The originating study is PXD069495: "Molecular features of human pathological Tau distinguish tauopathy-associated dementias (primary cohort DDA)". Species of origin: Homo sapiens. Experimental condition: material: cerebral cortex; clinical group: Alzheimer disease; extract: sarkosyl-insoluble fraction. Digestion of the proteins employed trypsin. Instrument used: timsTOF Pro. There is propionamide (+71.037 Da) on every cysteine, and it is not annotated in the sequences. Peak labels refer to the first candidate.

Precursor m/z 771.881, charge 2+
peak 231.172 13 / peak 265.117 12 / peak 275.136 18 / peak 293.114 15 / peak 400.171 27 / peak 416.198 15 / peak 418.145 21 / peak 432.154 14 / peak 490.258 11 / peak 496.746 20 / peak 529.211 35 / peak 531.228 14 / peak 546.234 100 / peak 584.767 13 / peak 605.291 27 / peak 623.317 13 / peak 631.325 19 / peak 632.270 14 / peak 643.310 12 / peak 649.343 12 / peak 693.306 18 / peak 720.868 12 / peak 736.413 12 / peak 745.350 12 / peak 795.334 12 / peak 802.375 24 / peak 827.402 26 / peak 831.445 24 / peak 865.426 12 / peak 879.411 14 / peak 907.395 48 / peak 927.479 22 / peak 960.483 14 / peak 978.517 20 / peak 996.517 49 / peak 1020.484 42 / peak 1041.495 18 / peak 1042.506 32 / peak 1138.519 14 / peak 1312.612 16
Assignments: 907.395 b7, 1020.484 b8, 605.291 b5, 1312.612 b10, 231.172 y2, 490.258 b4
Best candidate: FQLTDCQIYEVL (75%)
Neutral mass: 1541.747 Da